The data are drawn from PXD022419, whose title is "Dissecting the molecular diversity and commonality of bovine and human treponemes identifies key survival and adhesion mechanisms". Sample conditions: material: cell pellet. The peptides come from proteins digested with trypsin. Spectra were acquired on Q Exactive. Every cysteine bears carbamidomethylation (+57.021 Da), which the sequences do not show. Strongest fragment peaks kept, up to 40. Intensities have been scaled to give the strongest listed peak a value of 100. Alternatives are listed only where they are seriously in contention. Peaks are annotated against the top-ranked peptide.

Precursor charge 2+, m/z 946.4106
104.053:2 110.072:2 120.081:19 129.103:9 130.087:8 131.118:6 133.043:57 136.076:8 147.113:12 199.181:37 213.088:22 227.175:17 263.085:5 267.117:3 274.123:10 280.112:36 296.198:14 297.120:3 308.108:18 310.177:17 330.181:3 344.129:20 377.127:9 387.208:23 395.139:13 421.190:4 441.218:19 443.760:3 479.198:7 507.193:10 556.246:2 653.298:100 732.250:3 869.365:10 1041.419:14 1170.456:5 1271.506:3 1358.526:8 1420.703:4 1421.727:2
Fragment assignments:
104.053 → imm(M)
120.081 → imm(F)
129.103 → y1-18
130.087 → y1-17
133.043 → imm(C(cam))
136.076 → imm(Y)
147.113 → y1
199.181 → a2
213.088 → int(DP)
227.175 → b2
274.123 → int(LC)
280.112 → int(CF-28)
308.108 → int(CF)
310.177 → y2
344.129 → int(PDM)
377.127 → int(CFS-18)
387.208 → b3
395.139 → int(CFS)
421.190 → int(LCF)
441.218 → y3
507.193 → int(PDMY)
556.246 → y4
653.298 → y5
869.365 → y7
1041.419 → y9
1170.456 → y10
1271.506 → y11
1358.526 → y12
Leading candidate: ILCFSTEGDTDPDMYK [high]
Theoretical neutral mass: 1890.8016 Da; Precursor error: +2.7 ppm; Matched intensity: 91%; Source protein: Diaminopropionate ammonia-lyase (HMPREF9195_01607, A0AA87TG86); Position in protein: 377-392; Observed mass: 1890.807 Da; Stretches of unproven order: G8-D9, T10-D11